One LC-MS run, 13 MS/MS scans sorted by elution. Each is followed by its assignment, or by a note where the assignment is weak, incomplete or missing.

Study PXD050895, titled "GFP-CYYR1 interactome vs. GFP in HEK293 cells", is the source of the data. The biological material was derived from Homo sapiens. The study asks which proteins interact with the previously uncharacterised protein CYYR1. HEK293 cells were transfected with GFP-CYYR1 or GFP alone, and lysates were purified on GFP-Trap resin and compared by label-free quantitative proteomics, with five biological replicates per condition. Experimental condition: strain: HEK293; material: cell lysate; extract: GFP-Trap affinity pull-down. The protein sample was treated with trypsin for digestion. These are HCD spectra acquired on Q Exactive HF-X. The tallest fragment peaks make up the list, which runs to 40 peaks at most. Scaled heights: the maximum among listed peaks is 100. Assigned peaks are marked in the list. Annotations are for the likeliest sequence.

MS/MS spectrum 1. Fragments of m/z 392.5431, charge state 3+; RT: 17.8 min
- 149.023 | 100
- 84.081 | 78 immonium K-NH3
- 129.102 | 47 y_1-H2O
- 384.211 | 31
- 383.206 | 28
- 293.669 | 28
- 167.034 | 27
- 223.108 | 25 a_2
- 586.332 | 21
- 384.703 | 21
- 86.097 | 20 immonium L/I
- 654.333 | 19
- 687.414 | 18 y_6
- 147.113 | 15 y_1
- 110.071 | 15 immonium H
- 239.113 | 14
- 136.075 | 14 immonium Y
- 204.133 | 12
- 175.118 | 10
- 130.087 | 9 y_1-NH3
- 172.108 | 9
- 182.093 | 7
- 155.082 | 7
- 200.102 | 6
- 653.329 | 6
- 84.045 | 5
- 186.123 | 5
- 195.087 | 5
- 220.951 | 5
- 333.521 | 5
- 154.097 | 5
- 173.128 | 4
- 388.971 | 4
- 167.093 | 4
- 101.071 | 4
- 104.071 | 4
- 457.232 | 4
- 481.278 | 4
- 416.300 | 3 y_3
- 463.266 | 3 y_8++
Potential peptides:
1. SYTHPSSLRK 0.90
Mods: none; Residues whose order the peaks leave open: S1-Y2, T3-H4, P5-S7, L8-R9

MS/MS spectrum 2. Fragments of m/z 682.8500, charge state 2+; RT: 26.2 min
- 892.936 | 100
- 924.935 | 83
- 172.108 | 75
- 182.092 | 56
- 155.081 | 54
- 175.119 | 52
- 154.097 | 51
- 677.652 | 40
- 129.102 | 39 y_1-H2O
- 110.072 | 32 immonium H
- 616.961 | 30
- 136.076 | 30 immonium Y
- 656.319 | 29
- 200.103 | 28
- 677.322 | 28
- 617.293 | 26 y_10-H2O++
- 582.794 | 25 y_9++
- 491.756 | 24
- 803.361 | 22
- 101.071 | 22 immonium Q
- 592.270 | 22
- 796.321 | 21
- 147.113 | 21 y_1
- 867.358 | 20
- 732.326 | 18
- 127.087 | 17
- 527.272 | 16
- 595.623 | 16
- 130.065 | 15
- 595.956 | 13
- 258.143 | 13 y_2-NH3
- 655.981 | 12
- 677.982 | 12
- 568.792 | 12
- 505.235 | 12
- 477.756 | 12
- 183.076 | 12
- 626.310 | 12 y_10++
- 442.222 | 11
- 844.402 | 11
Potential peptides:
1. ISHQNYIAYQK 0.90
Mods: none; From protein: Ubiquitin carboxyl-terminal hydrolase 48 (USP48, Q86UV5); Residues whose order the peaks leave open: H3-Q10

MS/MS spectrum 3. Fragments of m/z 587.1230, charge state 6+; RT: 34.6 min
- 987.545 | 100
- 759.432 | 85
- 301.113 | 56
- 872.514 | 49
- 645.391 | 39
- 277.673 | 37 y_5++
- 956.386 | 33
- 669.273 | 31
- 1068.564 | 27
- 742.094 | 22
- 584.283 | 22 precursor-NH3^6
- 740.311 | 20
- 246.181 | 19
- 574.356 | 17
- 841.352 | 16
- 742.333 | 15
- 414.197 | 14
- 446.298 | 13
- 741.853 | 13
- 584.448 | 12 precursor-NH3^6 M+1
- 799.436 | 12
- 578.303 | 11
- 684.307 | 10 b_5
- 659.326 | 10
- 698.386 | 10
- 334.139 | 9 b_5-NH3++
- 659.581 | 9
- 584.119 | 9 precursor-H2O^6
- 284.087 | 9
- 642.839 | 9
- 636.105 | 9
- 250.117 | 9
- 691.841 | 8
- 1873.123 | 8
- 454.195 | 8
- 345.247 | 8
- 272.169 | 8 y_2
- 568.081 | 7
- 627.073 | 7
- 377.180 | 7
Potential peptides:
1. WRPEDAEEAEHRGAERRPESFTTPEGPKPR 0.60
2. another sequence or form 0.40
Apparently also in the isolation window: NADLNAQTVVK, 2+, precursor 586.82. Ions: y_2 246.181, b_3 301.113, y_3 345.247, b_4 414.197, y_4 446.298, y_5 574.356, y_6 645.391, y_7 759.432, y_8 872.514, y_9 987.545

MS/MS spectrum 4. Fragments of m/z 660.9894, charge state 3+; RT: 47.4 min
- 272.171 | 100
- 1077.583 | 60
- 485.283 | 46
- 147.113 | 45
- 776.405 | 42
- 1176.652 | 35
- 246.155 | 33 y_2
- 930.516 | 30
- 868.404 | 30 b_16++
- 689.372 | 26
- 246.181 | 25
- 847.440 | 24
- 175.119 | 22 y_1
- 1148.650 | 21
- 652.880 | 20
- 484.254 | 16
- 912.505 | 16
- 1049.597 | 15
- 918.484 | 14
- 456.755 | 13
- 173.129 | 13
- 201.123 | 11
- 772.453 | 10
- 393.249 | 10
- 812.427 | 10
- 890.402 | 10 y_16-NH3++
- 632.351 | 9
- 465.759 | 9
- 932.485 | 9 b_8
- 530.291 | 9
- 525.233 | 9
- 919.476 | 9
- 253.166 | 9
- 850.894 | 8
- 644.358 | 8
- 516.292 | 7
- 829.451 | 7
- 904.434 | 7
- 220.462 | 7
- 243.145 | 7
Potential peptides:
1. ALLRDYAEACRDASAEAR 0.60
2. another sequence or form 0.40
Apparently also in the isolation window: LRQIFNGTFVK, 2+, precursor 661.88. Ions: y_1 147.113, y_2 246.181, y_3 393.249, y_7 812.427, b_8 930.516, b_9 1077.583, b_10 1176.652

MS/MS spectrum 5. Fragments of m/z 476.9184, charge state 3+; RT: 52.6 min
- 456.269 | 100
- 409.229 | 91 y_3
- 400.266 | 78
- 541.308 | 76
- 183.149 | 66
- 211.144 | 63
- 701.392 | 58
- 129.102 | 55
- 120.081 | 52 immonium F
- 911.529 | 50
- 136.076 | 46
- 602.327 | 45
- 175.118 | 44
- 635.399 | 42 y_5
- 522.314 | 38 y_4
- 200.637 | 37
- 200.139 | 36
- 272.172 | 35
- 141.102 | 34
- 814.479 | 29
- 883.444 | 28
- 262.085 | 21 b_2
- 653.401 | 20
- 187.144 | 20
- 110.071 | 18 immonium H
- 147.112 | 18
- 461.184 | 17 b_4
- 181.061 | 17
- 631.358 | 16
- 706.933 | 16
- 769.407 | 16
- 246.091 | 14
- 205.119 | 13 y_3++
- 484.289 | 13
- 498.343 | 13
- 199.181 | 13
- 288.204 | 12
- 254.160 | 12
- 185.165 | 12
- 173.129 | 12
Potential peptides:
1. NM(+15.99)AQFSVLLPRH 0.90
Mods: oxidation on M2; From protein: S-methyl-5'-thioadenosine phosphorylase (MTAP, Q13126); Residues whose order the peaks leave open: N1-M2, A3-Q4, F5-V7, P10-H12

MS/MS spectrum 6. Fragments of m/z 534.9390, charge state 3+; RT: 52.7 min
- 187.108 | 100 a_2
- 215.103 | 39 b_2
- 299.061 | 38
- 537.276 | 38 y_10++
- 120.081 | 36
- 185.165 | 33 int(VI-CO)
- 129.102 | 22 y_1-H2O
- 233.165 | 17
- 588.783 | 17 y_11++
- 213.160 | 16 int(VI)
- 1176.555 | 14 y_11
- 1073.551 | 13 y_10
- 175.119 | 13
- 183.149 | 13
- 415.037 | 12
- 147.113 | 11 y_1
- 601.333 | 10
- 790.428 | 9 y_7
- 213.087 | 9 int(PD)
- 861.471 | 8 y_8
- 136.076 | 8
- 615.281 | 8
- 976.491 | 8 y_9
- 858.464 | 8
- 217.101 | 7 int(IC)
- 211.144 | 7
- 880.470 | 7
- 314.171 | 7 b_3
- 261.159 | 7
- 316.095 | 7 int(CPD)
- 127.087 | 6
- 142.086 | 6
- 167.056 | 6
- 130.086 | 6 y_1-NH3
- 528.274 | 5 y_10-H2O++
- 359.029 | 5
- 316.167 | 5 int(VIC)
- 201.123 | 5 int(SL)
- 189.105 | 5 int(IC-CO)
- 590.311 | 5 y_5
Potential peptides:
1. DVVICPDASLEDAKK 0.99
Mods: none; From protein: Parkinson disease protein 7 (PARK7, Q99497); Residues whose order the peaks leave open: D1-V2, S9-L10, E11-K14

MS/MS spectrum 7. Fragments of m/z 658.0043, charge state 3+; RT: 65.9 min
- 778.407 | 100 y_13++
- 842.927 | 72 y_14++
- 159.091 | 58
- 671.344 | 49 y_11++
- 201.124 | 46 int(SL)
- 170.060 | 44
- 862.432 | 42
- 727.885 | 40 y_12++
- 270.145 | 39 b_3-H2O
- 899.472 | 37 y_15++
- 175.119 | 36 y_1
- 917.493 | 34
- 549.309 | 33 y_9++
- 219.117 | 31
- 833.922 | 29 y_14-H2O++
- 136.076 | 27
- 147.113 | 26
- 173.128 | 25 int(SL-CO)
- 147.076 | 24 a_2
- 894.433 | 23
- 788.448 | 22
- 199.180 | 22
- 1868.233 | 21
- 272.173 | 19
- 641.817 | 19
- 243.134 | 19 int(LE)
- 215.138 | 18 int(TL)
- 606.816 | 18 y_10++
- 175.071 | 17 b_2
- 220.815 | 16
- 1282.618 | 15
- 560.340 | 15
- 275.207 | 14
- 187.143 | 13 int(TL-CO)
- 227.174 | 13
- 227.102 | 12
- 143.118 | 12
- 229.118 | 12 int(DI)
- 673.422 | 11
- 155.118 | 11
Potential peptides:
1. SSLETLEDIEENAPLRR 0.99
Mods: none; From protein: CDK5 and ABL1 enzyme substrate 1 (CABLES1, Q8TDN4); Residues whose order the peaks leave open: I9-R16

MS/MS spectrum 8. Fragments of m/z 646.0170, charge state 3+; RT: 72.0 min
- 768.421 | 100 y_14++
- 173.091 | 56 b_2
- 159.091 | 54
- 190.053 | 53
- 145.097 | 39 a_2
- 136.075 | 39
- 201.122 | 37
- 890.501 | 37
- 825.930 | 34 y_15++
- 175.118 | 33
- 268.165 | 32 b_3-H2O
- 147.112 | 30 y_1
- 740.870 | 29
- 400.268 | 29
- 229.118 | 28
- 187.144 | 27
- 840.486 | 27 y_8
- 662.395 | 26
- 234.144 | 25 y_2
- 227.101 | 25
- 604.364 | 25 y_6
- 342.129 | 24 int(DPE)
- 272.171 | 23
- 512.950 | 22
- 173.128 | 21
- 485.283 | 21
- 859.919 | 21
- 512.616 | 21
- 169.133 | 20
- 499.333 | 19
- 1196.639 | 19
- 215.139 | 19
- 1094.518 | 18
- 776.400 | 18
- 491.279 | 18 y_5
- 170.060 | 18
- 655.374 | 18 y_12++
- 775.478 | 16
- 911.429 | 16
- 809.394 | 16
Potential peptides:
1. ATIDPELNEIHVLSGLSK 0.99
Mods: none; From protein: Muskelin (MKLN1, Q9UL63); Residues whose order the peaks leave open: A1-T2, P5-E6, L7-I10, H11-V12, S14-L16

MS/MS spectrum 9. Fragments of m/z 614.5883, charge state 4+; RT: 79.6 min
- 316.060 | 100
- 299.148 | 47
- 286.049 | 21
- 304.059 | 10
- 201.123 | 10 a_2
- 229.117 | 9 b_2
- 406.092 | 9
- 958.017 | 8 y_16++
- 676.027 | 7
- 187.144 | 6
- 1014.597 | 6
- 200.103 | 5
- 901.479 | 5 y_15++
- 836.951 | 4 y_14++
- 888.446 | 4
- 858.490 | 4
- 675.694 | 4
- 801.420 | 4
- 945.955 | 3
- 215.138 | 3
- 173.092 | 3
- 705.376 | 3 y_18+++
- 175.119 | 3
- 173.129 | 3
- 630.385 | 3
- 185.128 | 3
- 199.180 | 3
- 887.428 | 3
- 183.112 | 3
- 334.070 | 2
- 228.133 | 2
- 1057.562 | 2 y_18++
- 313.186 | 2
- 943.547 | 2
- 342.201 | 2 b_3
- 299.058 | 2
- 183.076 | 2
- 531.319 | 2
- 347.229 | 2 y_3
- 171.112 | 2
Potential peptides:
1. LDIAQLEENLKEKNDEILSLK 0.90
Mods: none; From protein: Hyaluronan mediated motility receptor (HMMR, O75330); Residues whose order the peaks leave open: L1-D2, A4-Q5, E8-L18, S19-K21

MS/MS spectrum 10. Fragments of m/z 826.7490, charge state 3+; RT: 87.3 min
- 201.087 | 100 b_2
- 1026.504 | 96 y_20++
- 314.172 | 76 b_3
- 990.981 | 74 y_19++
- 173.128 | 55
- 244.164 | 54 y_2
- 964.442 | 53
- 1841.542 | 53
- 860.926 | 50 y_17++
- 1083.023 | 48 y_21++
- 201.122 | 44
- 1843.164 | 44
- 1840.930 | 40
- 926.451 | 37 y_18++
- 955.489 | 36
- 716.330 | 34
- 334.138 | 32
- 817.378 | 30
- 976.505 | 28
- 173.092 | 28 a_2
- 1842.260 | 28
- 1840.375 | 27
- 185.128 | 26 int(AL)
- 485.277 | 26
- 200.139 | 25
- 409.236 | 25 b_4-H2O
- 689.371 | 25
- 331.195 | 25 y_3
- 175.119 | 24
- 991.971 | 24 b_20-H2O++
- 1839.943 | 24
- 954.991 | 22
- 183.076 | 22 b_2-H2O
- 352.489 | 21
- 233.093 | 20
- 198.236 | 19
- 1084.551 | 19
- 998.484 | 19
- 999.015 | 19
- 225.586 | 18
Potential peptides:
1. EALLAEMGVAMREDGGTLGVFSPK 0.90
Mods: none; From protein: Kinesin-like protein KIF1A (KIF1A, Q12756); Residues whose order the peaks leave open: E1-A2, G8-F21, P23-K24

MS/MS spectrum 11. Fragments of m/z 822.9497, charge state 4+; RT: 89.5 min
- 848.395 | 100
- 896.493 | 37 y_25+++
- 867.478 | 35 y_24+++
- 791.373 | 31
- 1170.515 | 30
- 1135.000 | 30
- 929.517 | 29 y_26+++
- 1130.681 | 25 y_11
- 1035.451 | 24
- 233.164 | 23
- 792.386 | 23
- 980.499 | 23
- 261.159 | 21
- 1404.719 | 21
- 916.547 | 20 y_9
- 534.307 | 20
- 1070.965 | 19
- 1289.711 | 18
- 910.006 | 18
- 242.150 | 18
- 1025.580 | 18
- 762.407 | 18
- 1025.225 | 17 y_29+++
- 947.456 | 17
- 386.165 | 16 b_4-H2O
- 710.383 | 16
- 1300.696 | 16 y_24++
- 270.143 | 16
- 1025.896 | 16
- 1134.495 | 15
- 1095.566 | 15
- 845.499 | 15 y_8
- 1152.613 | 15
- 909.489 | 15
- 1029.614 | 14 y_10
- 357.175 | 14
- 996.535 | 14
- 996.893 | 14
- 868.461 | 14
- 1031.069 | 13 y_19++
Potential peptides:
1. NTSTVVSPSLLEKDPAFQMITIAKETGLGLK 0.90
Mods: none; From protein: Syntaxin-binding protein 4 (STXBP4, Q6ZWJ1); Residues whose order the peaks leave open: N1-T2, S3-V5, P8-E12, K13-I20, K24-K31

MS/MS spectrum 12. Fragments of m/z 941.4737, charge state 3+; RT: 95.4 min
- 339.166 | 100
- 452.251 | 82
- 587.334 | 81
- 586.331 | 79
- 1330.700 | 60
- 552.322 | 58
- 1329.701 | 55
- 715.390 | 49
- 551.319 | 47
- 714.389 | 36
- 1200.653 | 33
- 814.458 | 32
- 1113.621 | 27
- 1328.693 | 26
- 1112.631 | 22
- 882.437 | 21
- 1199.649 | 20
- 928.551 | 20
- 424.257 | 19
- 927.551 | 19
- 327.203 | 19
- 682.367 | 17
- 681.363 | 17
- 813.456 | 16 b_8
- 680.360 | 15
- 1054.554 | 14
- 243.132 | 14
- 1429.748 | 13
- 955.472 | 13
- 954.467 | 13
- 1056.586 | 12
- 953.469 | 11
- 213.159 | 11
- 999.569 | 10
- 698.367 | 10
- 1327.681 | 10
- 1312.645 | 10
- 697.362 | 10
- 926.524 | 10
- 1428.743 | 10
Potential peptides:
1. ASFITPVPGGVGPMTVAMLM(+15.99)QSTVESAK 0.20
2. VSPDMAIFITMNPGYAGRSNLPDNLK picked at isotope +1 0.20
3. ASFITPVPGGVGPMTVAM(+15.99)LMQSTVESAK 0.15
4. ASFITPVPGGVGPM(+15.99)TVAMLMQSTVESAK 0.10
5. another sequence or form 0.35

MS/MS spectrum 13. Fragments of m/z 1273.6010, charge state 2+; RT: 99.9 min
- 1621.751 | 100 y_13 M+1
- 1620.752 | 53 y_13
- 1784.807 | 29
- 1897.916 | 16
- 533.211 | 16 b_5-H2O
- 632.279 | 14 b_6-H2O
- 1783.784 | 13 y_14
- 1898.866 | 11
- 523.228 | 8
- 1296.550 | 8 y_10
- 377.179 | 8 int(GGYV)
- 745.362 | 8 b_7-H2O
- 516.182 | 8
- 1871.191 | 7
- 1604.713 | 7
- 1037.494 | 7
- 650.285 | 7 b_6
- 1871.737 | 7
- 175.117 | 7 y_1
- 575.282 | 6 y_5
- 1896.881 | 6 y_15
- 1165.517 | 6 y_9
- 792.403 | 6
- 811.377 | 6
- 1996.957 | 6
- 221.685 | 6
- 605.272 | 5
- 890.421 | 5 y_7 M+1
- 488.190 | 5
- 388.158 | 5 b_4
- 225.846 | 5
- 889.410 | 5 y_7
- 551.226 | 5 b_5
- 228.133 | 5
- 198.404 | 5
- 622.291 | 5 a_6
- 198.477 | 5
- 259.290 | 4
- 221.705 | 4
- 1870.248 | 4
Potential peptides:
1. SWGGYVLYPQVMEFWQGQTNR 0.90
Mods: none; From protein: Pyridoxine-5'-phosphate oxidase (PNPO, Q9NVS9); Residues whose order the peaks leave open: S1-G4, P9-V11, E13-F14, W15-Q16, G17-N20